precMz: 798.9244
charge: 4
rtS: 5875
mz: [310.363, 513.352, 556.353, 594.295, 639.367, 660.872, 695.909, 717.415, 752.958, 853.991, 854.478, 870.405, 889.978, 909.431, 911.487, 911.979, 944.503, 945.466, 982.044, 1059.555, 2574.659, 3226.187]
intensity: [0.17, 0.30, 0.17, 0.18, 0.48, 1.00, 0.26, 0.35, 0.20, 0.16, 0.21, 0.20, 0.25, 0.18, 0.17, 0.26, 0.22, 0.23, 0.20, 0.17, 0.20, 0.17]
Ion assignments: {"y4": 513.352, "y11++": 639.367, "y12++": 695.909, "y15++": 889.978, "y17++": 982.044}
Top candidate: K[Acetyl]DGNASGTTLLEALDC[Carbamidomethyl]ILPPTRPTDKPLR selected as M+1
Confidence: toss-up
Observed mass: 3191.668 Da (M+1 peak)

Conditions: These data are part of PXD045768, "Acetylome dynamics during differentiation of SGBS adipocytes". Biological source: Homo sapiens. Conditions of this sample: strain: SGBS; material: differentiating adipocytes (cells); treatment: adipogenic differentiation; extract: acetyl-lysine immunoaffinity enriched peptides. The peptides come from proteins digested with trypsin. MS/MS acquired on Q Exactive HF.